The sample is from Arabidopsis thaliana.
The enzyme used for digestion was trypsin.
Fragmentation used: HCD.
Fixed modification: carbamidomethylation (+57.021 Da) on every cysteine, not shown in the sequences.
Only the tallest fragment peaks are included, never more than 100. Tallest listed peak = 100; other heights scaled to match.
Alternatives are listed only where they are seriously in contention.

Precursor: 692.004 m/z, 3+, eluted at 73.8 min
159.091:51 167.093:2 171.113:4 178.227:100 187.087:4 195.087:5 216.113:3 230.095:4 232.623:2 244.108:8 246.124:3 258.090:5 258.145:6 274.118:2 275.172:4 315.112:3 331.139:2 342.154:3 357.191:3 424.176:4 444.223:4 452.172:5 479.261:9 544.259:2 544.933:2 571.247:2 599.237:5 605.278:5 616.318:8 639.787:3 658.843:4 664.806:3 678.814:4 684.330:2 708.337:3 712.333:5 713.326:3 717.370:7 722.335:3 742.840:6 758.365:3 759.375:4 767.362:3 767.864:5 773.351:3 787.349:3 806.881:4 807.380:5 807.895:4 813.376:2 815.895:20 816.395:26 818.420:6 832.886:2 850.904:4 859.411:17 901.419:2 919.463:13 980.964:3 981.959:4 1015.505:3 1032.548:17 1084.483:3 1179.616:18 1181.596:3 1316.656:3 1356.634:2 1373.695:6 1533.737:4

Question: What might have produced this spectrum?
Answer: LGWSPCGHFLTTTHGFQK
Assignment confidence: near certain
Next best: none found

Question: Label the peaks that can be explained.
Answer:
159.091	imm. W
167.093	GH-CO internal
171.113	b2
195.087	GH internal
216.113	GW-CO internal
230.095	PC-CO internal
244.108	GW internal
246.124	WS-CO internal
258.090	PC internal
258.145	y2-NH3
274.118	WS internal
275.172	y2
315.112	PCG internal
331.139	GWS internal
342.154	GHF internal
357.191	b3
444.223	b4
452.172	PCGH internal
479.261	y4
599.237	PCGHF internal
616.318	y5
658.843	y11(2+)
717.370	y6
758.365	y13-H2O(2+)
767.362	y13(2+)
767.864	y13(2+) isotope
806.881	y14-H2O(2+)
807.380	y14-NH3(2+)
815.895	y14(2+)
816.395	y14(2+) isotope
818.420	y7
850.904	y15-NH3(2+)
859.411	y15(2+)
919.463	y8
980.964	y17(2+)
1032.548	y9
1179.616	y10
1373.695	y12
1533.737	y13

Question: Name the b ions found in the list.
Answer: b2, b3 and b4.